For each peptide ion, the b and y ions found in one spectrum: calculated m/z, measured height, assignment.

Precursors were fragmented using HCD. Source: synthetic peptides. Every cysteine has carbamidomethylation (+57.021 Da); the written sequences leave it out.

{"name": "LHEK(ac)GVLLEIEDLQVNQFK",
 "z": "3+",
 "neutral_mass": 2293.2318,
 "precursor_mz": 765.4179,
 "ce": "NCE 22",
 "msms": {"147.113": [19, "y1"], "251.150": [2, "b2"], "294.181": [41, "y2"], "382.208": [3, "y6^2"], "410.240": [12, "b7^2"], "422.240": [19, "y3"], "438.751": [7, "y7^2"], "466.782": [30, "b8^2"], "496.264": [2, "y8^2"], "531.303": [83, "b9^2"], "536.283": [98, "y4"], "550.298": [6, "b4"], "560.785": [7, "y9^2"], "587.845": [37, "b10^2"], "617.327": [27, "y10^2"], "635.351": [79, "y5"], "652.366": [26, "b11^2"], "681.849": [6, "y11^2"], "706.388": [35, "b6"], "709.880": [81, "b12^2"], "738.391": [5, "y12^2"], "763.410": [85, "y6"], "766.422": [42, "b13^2"], "819.472": [58, "b7"], "830.451": [45, "b14^2"], "876.494": [24, "y7"], "879.985": [35, "b15^2"], "932.556": [44, "b8"], "937.007": [11, "b16^2"], "991.521": [68, "y8"], "1001.036": [30, "b17^2"], "1061.599": [100, "b9"], "1074.570": [14, "b18^2"], "1120.563": [74, "y9"], "1174.683": [19, "b10"], "1233.647": [23, "y10"], "1303.726": [8, "b11"], "1362.690": [12, "y11"], "1418.753": [15, "b12"], "1531.837": [6, "b13"]}}

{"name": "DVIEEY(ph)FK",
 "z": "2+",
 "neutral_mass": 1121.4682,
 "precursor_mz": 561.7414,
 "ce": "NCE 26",
 "msms": {"147.113": [6, "y1"], "215.103": [65, "b2"], "294.181": [3, "y2"], "328.187": [12, "b3"], "454.694": [50, "y6^2"], "457.229": [3, "b4"], "537.211": [10, "y3"], "666.253": [38, "y4"], "795.296": [57, "y5"], "908.380": [100, "y6"]}}

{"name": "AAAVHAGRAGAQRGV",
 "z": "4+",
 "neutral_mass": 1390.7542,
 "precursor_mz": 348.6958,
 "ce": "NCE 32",
 "msms": {"143.081": [14, "b2"], "175.108": [2, "y2"], "331.209": [1, "y3"], "360.532": [81, "y11^3"], "393.555": [5, "y12^3"], "417.234": [2, "y13^3"], "436.246": [19, "y9^2"], "440.913": [2, "y14^3"], "459.267": [3, "y4"], "471.765": [100, "y10^2"], "530.305": [2, "y5"], "531.284": [2, "b12^2"], "540.294": [84, "y11^2"], "587.326": [6, "y6"], "589.829": [17, "y12^2"], "625.347": [5, "y13^2"], "658.363": [8, "y7"]}}

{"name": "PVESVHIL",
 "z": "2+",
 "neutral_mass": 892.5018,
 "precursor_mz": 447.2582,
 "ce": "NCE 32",
 "msms": {"132.102": [14, "y1"], "197.128": [47, "b2"], "245.186": [16, "y2"], "325.169": [100, "b6^2"], "326.171": [35, "b3"], "381.711": [7, "b7^2"], "382.245": [46, "y3"], "413.203": [32, "b4"], "481.313": [6, "y4"], "512.271": [22, "b5"], "568.345": [9, "y5"], "649.330": [52, "b6"], "697.388": [37, "y6"], "796.456": [29, "y7"]}}